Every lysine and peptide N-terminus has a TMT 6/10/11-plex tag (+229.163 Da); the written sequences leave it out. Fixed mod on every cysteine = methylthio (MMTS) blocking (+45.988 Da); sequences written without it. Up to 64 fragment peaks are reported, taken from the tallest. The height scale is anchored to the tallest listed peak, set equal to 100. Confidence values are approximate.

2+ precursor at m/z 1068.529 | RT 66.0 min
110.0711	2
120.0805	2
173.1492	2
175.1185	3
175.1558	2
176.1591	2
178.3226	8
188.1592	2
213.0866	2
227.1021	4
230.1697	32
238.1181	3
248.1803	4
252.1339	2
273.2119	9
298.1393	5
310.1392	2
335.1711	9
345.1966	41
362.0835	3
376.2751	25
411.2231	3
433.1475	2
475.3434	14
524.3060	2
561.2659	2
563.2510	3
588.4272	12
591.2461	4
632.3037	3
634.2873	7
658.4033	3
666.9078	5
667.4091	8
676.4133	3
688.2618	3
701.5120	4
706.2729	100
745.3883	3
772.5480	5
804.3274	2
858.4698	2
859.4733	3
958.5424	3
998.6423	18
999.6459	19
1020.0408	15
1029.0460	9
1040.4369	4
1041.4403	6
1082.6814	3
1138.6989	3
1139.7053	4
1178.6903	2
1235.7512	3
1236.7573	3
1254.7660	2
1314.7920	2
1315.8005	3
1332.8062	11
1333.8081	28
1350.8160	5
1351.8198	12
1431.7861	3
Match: DPCDPPGT(+79.97)PEAIIVK
Conf.: 0.99
Molecular formula: C85[13C]8H153N18[15N]2O30PS2; Calculated mass: 2135.0450 Da; Matched intensity: 68%; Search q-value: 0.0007; Protein: Titin (Ttn, A2ASS6); Measured neutral mass: 2135.043 Da; Order not shown by the fragments: P2-C3, P5-T8, P9-E10
Fragment assignments:
int(DP): 213.0866
int(PE): 227.1021
tag ion: 230.1697
int(PPG): 252.1339
int(PEA): 298.1393
int(DPP): 310.1392
b1: 345.1966
int(PCD): 362.0835
y1: 376.2751
int(PEAI): 411.2231
int(PPGT(+79.97)): 433.1475
y2: 475.3434
int(PEAII): 524.3060
a3: 563.2510
y3: 588.4272
b3: 591.2461
y11-H3PO4++: 666.9078
y11-H3PO4++ M+1: 667.4091
b4-H2O: 688.2618
y4: 701.5120
b4: 706.2729
y5: 772.5480
y7: 998.6423
y7 M+1: 999.6459
b8-H3PO4: 1040.4369
b8-H3PO4 M+1: 1041.4403
y9-H3PO4: 1138.6989
y9-H3PO4 M+1: 1139.7053
y10-H3PO4: 1235.7512
y10-H3PO4 M+1: 1236.7573
y11-H3PO4: 1332.8062

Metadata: The sample derives from Mus musculus. Sample conditions: strain: C57BL/6J; material: quadriceps muscle; extract: TiO2 phosphopeptide enrichment (acetyl-lysine flow-through); sex: female; mixed groups: young, aged, aged + Corylin, pooled reference. The protease used was trypsin. Acquisition was done on Orbitrap Fusion Lumos.